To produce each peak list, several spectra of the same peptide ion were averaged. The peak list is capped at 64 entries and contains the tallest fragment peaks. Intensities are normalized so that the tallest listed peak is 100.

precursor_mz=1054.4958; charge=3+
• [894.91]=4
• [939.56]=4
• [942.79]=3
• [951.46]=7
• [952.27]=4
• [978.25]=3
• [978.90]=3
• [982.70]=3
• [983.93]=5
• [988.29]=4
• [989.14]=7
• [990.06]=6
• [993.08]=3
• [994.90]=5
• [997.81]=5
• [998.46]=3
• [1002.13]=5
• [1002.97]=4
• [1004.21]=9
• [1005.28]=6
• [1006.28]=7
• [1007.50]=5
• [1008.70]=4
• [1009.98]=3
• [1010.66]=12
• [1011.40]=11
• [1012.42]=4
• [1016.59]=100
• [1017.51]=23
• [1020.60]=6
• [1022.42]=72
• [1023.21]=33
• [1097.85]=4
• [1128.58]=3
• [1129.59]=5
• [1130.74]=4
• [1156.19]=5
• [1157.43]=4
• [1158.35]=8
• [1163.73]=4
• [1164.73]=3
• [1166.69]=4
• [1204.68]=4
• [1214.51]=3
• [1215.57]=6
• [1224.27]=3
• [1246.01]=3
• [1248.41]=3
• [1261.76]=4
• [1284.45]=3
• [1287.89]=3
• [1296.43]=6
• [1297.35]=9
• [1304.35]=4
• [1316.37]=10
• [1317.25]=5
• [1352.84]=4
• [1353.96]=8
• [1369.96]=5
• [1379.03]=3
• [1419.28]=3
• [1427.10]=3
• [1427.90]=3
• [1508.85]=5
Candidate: DTQQFINGHDKNIYLLSS(ph)HDNALFYK
Estimated probability: 55%
Competing matches: DTQQFINGHDKNIYLLS(ph)SHDNALFYK, probability 40%; DTQQFINGHDKNIY(ph)LLSSHDNALFYK, probability 5%
Localization is not certain.
From protein: Niemann-Pick type C1-related protein (NCR1, Q8I266)
Ions assigned, assuming the first: y25^3+ = 1016.59, b23-H3PO4^2+ = 1304.35

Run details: Sample origin: Plasmodium falciparum. Fragmentation used: CID. Fragments were measured at unit resolution, so match them within 0.5 m/z.